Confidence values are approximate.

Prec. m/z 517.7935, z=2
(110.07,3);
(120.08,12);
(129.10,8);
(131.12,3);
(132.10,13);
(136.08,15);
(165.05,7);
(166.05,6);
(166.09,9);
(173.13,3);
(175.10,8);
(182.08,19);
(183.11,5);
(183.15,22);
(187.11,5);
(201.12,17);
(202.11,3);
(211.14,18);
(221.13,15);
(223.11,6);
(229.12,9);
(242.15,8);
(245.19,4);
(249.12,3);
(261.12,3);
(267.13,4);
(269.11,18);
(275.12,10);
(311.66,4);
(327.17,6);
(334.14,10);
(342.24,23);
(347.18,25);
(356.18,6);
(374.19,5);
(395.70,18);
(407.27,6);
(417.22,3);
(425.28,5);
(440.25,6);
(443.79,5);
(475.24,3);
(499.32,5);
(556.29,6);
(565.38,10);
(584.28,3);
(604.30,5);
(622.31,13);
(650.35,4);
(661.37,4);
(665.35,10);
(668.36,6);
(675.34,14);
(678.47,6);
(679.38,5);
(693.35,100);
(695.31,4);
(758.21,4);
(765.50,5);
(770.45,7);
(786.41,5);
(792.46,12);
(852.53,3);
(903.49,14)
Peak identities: 110.07 is imm. H, 120.08 is imm. F, 132.10 is y1, 173.13 is int(VT-CO), 183.11 is int(VT-H2O), 183.15 is int(PL-CO), 201.12 is int(VT), 211.14 is int(PL), 221.13 is int(TF-CO), 229.12 is b4-H2O²⁺, 245.19 is y2, 249.12 is int(TF), 275.12 is b2, 311.66 is b5²⁺, 342.24 is y3, 347.18 is b6²⁺, 356.18 is b3-H2O, 374.19 is b3, 395.70 is b7²⁺, 475.24 is b4, 604.30 is b5-H2O, 622.31 is b5, 665.35 is a6, 675.34 is b6-H2O, 693.35 is b6, 903.49 is b8
Candidates:
1) HHVTFAPLL (0.99)
Calculated monoisotopic mass: 1033.5709 Da | Mass error: +1.5 ppm | Explained intensity: 60% | Backbone bonds with an ion: 7 of 8 | Protein match: Tensin-2 (TNS2, Q63HR2) | Protein positions: 1103-1111 | Species: Homo sapiens | Measured neutral mass: 1033.572 Da | Residues the ladder does not order: none

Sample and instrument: Species of origin: Homo sapiens. Sample conditions: extract: HLA-I bound peptides (immunoprecipitation). Protease: none. Spectra were acquired by HCD fragmentation; the instrument was Orbitrap Fusion Lumos.